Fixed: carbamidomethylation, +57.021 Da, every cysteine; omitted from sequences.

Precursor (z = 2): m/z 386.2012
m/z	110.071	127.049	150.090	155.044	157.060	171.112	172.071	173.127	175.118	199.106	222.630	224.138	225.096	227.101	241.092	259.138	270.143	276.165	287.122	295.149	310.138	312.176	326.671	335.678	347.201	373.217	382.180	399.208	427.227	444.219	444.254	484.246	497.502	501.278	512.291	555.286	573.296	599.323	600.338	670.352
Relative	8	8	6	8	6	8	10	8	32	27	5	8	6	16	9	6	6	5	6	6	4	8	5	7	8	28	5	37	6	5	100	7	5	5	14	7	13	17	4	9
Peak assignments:
444.254 → y4
175.118 → y1
199.106 → b2
227.101 → int PE
573.296 → y5
670.352 → y6
347.201 → y3
171.112 → a2
555.286 → y5-H2O
335.678 → y6++
259.138 → y2-NH3
270.143 → int PAT
427.227 → y4-NH3
222.630 → y4++
326.671 → y6-H2O++
276.165 → y2
310.138 → b3-H2O
ID: TPEPATR
How sure: 99%
Next best: none
Modified residues: none
Elemental formula: C32H54N10O12
Precursor error: -5.7 ppm
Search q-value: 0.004
Protein match: Myeloperoxidase (Mpo, P11247)
Location: 240-246
Species: Mus musculus
Measured neutral mass: 770.388 Da
Order not shown by the fragments: none

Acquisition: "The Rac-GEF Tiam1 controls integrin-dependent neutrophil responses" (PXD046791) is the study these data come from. Sample from Mus musculus. The study asks how the Rac-GEF Tiam1 controls neutrophil adhesion, migration and effector responses. Proteins binding nucleotide-free GST-Rac1-G15A were pulled down from fMLP-stimulated wild type and Tiam1 knockout mouse neutrophils and identified by mass spectrometry. The sample: material: neutrophils; treatment: fMLP; bait GST-Rac1-G15A; extract: GST-Rac1-G15A pull-down, high-pH reversed-phase fractions. Cleavage enzyme: trypsin. Fragment spectra were generated by HCD and measured on Orbitrap Fusion Lumos.